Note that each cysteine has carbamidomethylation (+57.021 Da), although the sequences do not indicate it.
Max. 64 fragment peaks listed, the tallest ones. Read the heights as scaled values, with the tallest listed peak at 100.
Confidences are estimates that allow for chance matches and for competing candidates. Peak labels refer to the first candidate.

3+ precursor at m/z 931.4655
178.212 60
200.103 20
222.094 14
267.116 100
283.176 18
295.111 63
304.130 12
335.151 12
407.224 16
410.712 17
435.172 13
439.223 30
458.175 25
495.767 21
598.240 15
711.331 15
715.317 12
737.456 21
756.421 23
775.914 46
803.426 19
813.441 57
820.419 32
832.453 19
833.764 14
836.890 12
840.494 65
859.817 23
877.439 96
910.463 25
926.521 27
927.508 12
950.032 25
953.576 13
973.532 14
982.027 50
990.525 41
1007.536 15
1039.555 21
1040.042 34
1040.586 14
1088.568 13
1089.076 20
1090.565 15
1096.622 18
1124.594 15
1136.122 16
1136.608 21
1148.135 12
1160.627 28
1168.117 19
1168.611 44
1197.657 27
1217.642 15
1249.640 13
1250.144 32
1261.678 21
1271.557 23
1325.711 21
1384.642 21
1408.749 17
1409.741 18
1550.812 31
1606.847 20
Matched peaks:
- 335.151: y2 +CR
- 820.419: y6
- 410.712: y6^2
- 877.439: y7 +G
- 439.223: y7^2
- 990.525: y8 +I
- 495.767: y8^2
- 1160.627: y10 +GL
- 1261.678: y11 +T
- 1408.749: y12 +F
- 982.027: y17^2
- 1039.555: y18^2 +D
- 1089.076: y19^2 +V
- 1124.594: y20^2 +A
- 1168.117: y21^2 +S
- 1249.640: y22^2 +Y
- 295.111: b2 +MY
- 458.175: b3 +Y
- 715.317: b6 +SAV
- 1271.557: b11
- 1384.642: b12 +I
- 756.421: y6-CH4SO
- 813.441: y7-CH4SO
- 407.224: y7-CH4SO^2
- 926.521: y8-CH4SO
- 950.032: y17-CH4SO^2
- 973.532: y17-NH3^2
- 1136.122: y21-CH4SO^2
- 1217.642: y22-CH4SO^2
- 598.240: b5-H2O
- 836.890: b15-NH3^2
- 267.116: a2
- 1168.611: y21^2+i
- 1250.144: y22^2+i
- 1409.741: y12+i
Peptide call: MYYSAVDPTKDIFTGLIGPM(ox)KICR (prob. 99%)
Elemental formula: C125H198N30O36S3
Explained intensity: 61%
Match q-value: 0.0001
Precursor neutral mass: 2791.375 Da

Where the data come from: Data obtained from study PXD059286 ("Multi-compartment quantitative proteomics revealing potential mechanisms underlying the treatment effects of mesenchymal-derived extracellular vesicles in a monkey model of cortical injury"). Organism: Macaca mulatta. Sample conditions: material: depleted plasma; health: cortical injury of primary motor cortex; time: 14 days after injury (before second infusion). Digestion protease: trypsin. Instrument and fragmentation method: Orbitrap Fusion Lumos, HCD.